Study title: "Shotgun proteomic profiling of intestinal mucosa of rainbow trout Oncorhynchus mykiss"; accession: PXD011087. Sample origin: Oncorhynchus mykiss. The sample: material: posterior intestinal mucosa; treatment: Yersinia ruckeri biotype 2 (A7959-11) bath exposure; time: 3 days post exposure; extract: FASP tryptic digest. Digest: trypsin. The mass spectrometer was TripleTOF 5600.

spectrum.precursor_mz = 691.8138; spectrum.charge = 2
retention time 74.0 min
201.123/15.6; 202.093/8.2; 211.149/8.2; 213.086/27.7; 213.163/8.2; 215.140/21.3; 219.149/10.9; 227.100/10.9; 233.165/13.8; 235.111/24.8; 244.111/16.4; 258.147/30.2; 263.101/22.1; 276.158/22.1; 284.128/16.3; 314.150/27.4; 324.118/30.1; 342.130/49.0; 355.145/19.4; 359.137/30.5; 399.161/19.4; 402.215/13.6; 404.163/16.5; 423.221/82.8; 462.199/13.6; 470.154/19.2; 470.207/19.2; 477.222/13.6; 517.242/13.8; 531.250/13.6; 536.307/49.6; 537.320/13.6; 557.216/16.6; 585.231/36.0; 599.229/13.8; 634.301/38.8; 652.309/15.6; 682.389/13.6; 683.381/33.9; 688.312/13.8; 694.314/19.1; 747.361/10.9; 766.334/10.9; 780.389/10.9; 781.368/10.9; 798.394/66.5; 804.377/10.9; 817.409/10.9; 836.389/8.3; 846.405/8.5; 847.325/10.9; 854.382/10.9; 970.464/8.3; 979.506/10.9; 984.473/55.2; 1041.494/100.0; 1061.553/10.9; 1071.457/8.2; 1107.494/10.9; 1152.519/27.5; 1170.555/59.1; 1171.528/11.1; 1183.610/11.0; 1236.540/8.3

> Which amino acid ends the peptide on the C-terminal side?
Residue: lysine (K).

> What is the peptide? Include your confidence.
* DPEGWDFLFEK	99%

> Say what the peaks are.
1041.49: y8
423.22: y3
798.39: y6
1170.56: y9
984.47: y7
536.31: y4
342.13: b3
634.30: y10 2+
585.23: b5
683.38: y5
359.14: int. GWD
258.15: y2-H2O
324.12: b3-H2O
213.09: b2
1152.52: y9-H2O
263.10: int. DF
276.16: y2
781.37: y6-NH3
227.10: int. PE
780.39: y6-H2O
847.33: b7
1107.49: b9
1236.54: b10